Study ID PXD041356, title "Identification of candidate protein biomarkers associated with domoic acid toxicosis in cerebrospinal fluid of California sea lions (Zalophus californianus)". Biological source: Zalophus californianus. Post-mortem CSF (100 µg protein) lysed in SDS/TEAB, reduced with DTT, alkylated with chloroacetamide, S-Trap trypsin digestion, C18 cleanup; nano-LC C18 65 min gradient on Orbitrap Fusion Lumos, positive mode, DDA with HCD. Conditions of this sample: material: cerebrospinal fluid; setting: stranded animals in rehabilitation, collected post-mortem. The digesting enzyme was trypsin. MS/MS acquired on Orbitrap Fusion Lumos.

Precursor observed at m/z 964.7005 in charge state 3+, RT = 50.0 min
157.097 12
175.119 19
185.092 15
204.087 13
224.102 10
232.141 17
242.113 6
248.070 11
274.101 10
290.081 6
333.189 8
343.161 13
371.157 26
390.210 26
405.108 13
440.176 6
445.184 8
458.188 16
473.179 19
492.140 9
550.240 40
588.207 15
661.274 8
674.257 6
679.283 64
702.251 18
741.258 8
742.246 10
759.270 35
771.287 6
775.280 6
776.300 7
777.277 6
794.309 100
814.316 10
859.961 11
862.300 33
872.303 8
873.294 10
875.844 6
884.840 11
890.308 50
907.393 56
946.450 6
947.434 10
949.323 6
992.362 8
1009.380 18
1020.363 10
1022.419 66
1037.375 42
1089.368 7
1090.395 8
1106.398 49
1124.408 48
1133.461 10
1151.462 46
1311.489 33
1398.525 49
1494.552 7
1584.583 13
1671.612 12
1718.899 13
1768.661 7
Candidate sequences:
  DGYHDNGMFSPSGESC(+57.02)EDIDEC(+57.02)GTGR | 99%
Mods: carbamidomethylation on C16 and carbamidomethylation on C22 | Mass error: +3.2 ppm | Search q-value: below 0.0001 | From protein: Protein kinase C-binding protein NELL2 (NELL2, A0A6J2D7Q8) | Residues: 585-610 | Species: Zalophus californianus | Stretches of unproven order: D1-H4, G13-E14
Peak labels:
- internal SP-CO, 157.097
- y(1), 175.119
- internal SP, 185.092
- internal PSG-H2O, 224.102
- y(2), 232.141
- internal PSG, 242.113
- internal SC(+57.02), 248.070
- internal SGE, 274.101
- internal C(+57.02)E, 290.081
- y(3), 333.189
- internal PSGE, 371.157
- y(4), 390.210
- internal C(+57.02)ED, 405.108
- a(4), 445.184
- internal PSGES, 458.188
- b(4), 473.179
- internal SC(+57.02)ED, 492.140
- y(5), 550.240
- b(5), 588.207
- y(6)-H2O, 661.274
- b(13)-H2O++, 674.257
- y(6), 679.283
- b(6), 702.251
- b(7)-H2O, 741.258
- b(7)-NH3, 742.246
- b(7), 759.270
- y(7)-H2O, 776.300
- y(7)-NH3, 777.277
- y(7), 794.309
- b(16)-H2O++, 862.300
- b(8)-H2O, 872.303
- y(16)++, 884.840
- b(8), 890.308
- y(8), 907.393
- a(9), 1009.380
- y(9), 1022.419
- b(9), 1037.375
- b(10)-H2O, 1106.398
- b(10), 1124.408
- y(10)-H2O, 1133.461
- y(10), 1151.462
- y(11), 1311.489
- y(12), 1398.525
- b(14), 1494.552
- y(14), 1584.583
- y(15), 1671.612
- y(16), 1768.661